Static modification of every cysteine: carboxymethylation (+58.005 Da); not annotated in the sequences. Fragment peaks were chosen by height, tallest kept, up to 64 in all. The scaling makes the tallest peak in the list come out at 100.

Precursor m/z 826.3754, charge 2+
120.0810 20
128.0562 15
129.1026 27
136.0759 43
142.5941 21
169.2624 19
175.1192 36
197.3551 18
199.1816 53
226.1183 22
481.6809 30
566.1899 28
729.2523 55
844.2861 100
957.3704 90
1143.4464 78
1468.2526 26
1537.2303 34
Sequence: LLGPQWLDYDCDR (prob. 0.99)
PTMs: only the fixed ones
Precursor error: +0.9 ppm
Bonds covered: 6 of 12
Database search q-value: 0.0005
From protein: MTOR-associated protein MEAK7 (MEAK7, Q6P9B6)
Protein positions: 181-193
Marked peaks:
* 136.0759 = immonium Y
* 175.1192 = y1+
* 199.1816 = a2+
* 226.1183 = internal-PQ
* 566.1899 = y4+
* 729.2523 = y5+
* 844.2861 = y6+
* 957.3704 = y7+
* 1143.4464 = y8+

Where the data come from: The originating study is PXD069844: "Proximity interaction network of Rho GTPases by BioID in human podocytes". Sample organism: Homo sapiens. Conditions of this sample: material: immortalized podocytes, streptavidin pulldown; treatment: BioID bait Rac1; genotype: wild type. For digestion, trypsin was used. Instrument: Orbitrap Fusion.